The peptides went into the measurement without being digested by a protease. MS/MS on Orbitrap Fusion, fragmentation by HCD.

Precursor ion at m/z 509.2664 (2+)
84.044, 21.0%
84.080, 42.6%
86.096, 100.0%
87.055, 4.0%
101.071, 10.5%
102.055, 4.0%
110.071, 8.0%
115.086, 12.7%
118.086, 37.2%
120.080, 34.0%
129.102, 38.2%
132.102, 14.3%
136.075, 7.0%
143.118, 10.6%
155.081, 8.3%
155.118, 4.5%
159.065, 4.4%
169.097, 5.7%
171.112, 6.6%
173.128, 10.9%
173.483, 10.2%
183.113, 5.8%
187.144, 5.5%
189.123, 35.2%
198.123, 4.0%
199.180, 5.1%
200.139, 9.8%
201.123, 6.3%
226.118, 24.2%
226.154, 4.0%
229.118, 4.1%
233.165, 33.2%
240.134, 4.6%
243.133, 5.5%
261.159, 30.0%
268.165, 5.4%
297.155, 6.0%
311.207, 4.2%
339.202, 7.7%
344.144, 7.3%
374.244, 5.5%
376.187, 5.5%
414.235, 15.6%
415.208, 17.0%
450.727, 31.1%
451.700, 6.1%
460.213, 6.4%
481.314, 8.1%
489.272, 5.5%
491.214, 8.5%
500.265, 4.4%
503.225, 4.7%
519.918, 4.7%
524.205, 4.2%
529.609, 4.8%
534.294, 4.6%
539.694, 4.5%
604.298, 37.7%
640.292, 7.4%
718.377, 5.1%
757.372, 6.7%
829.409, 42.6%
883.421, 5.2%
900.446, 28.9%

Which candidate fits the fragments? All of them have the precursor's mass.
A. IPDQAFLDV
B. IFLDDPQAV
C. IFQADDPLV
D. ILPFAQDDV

Chosen: B (IFLDDPQAV). A count of matched b and y ions gives 2 for A, 10 for B, 4 for C and 2 for D.

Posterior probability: 0.99
Identified fragments: 84.044 = immonium Q-NH3 | 86.096 = immonium L/I | 101.071 = immonium Q | 118.086 = y1 | 120.080 = immonium F | 171.112 = y2-H2O | 189.123 = y2 | 198.123 = int PQ-CO | 201.123 = int LD-CO | 226.118 = int PQ | 229.118 = int LD | 233.165 = a2 | 261.159 = b2 | 297.155 = int PQA | 344.144 = int LDD | 374.244 = b3 | 376.187 = int FLD | 414.235 = y4 | 489.272 = b4 | 491.214 = int FLDD | 500.265 = parent-H2O 2+ | 604.298 = b5 | 757.372 = y7 | 829.409 = b7 | 883.421 = b8-NH3 | 900.446 = b8